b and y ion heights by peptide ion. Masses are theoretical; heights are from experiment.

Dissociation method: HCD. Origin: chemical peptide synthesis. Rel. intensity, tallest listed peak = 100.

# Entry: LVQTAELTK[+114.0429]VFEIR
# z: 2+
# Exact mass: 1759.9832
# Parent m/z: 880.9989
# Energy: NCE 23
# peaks
1006.5680 -> 100 = y7
774.9227 -> 96 = y12^2
1119.6521 -> 83 = y8
1248.6947 -> 83 = y9
564.3140 -> 73 = y4
663.3824 -> 66 = y5
417.2456 -> 61 = y3
1319.7318 -> 59 = y10
175.1190 -> 51 = y1
905.5203 -> 51 = y6
288.2030 -> 46 = y2
1420.7794 -> 46 = y11
341.2183 -> 45 = b3
642.3457 -> 38 = b6
755.4298 -> 24 = b7
1197.6837 -> 24 = b10
513.3031 -> 21 = b5
710.8934 -> 21 = y11^2
442.2660 -> 20 = b4
$$$$

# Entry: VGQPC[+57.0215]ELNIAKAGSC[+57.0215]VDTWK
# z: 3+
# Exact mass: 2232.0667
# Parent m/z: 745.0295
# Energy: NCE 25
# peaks
974.9664 -> 100 = y17^2
285.1557 -> 25 = b3
1067.5065 -> 7 = y19^2
157.0972 -> 5 = b2
725.3614 -> 5 = y13^2
926.4400 -> 5 = y16^2
952.4193 -> 4 = y8
1023.4564 -> 4 = y9
434.2398 -> 3 = y3
781.9034 -> 3 = y14^2
846.4247 -> 3 = y15^2
1011.4928 -> 3 = b9
147.1128 -> 2 = y1
611.7979 -> 2 = y11^2
668.3399 -> 2 = y12^2
808.3658 -> 2 = y6
1222.5885 -> 2 = y11
1335.6726 -> 2 = y12
333.1921 -> 1 = y2
1151.5514 -> 1 = y10
$$$$

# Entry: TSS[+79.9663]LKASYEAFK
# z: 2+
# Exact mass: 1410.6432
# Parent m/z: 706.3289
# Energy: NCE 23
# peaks
612.2890 -> 100 = y10^2
815.3934 -> 88 = y7
1056.5724 -> 51 = y9
943.4883 -> 48 = y8
294.1812 -> 33 = y2
365.2183 -> 33 = y3
147.1128 -> 32 = y1
528.7899 -> 30 = y9^2
744.3563 -> 27 = y6
1118.4766 -> 27 = b10
1265.5449 -> 22 = b11
1047.4395 -> 20 = b9
356.0854 -> 15 = b3
668.3015 -> 12 = b6
655.8051 -> 11 = y11^2
189.0870 -> 10 = b2
597.2643 -> 8 = b5
559.7419 -> 7 = b10^2
494.2609 -> 6 = y4
$$$$

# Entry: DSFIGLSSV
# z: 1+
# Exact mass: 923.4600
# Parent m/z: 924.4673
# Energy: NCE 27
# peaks
520.2402 -> 100 = b5
350.1347 -> 76 = b3
633.3243 -> 50 = b6
575.3399 -> 28 = y6
463.2187 -> 25 = b4
462.2558 -> 23 = y5
720.3563 -> 22 = b7
292.1503 -> 21 = y3
205.1183 -> 11 = y2
722.4083 -> 5 = y7
203.0663 -> 4 = b2
$$$$

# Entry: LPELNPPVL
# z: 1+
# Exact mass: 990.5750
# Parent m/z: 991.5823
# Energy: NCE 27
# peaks
425.2758 -> 100 = y4
567.3137 -> 20 = b5
539.3188 -> 9 = y5
664.3665 -> 6 = b6
860.4876 -> 6 = b8
340.1867 -> 5 = b3
328.2231 -> 4 = y3
453.2708 -> 2 = b4
878.4982 -> 2 = y8
$$$$

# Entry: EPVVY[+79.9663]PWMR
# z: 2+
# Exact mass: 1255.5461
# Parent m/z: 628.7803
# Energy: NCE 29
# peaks
589.2915 -> 100 = y4
832.3212 -> 68 = y5
931.3896 -> 41 = y6
466.1984 -> 34 = y6^2
1030.4580 -> 23 = y7
515.7327 -> 11 = y7^2
564.2590 -> 8 = y8^2
175.1190 -> 7 = y1
306.1594 -> 6 = y2
492.2387 -> 4 = y3
227.1026 -> 1 = b2
$$$$

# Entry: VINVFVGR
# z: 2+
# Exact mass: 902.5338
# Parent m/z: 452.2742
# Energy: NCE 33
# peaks
691.3886 -> 100 = y6
478.2773 -> 34 = y4
577.3456 -> 18 = y5
213.1598 -> 13 = b2
327.2027 -> 11 = b3
175.1190 -> 10 = y1
804.4727 -> 10 = y7
331.2088 -> 8 = y3
232.1404 -> 4 = y2
$$$$

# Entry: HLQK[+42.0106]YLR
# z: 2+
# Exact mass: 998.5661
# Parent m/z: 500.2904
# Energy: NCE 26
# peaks
749.4304 -> 100 = y5
251.1503 -> 59 = b2
862.5145 -> 55 = y6
621.3719 -> 15 = y4
175.1190 -> 10 = y1
825.4617 -> 6 = b6
431.7609 -> 5 = y6^2
451.2664 -> 5 = y3
712.3777 -> 5 = b5
549.3143 -> 4 = b4
379.2088 -> 3 = b3
288.2030 -> 2 = y2
$$$$

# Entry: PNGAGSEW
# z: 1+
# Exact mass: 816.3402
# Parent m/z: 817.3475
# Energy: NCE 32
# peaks
269.1244 -> 100 = b3
340.1616 -> 65 = b4
212.1030 -> 56 = b2
613.2576 -> 38 = b7
606.2518 -> 19 = y6
484.2150 -> 18 = b6
205.0972 -> 17 = y1
334.1397 -> 13 = y2
549.2303 -> 10 = y5
397.1830 -> 8 = b5
478.1932 -> 8 = y4
720.2947 -> 7 = y7
$$$$

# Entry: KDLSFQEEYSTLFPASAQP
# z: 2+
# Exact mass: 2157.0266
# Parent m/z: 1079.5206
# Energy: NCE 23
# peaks
570.2882 -> 100 = y6
1021.9889 -> 56 = b18^2
717.3566 -> 34 = y7
1588.7529 -> 22 = b13
244.1292 -> 18 = y2
1441.6846 -> 16 = b12
794.8801 -> 14 = b13^2
878.9250 -> 12 = b15^2
957.9597 -> 12 = b17^2
1140.5208 -> 12 = b9
922.4411 -> 9 = b16^2
977.4575 -> 9 = b8
843.4065 -> 7 = b14^2
402.1983 -> 6 = y4
719.3723 -> 6 = b6
848.4149 -> 6 = b7
591.3137 -> 5 = b5
721.3459 -> 5 = b12^2
1018.5204 -> 5 = y10
1227.5529 -> 5 = b10
1328.6005 -> 5 = b11
830.4407 -> 4 = y8
931.4883 -> 4 = y9
315.1663 -> 3 = y3
444.2453 -> 3 = b4
664.8039 -> 3 = b11^2
116.0706 -> 2 = y1
357.2133 -> 2 = b3
473.2354 -> 2 = y5
$$$$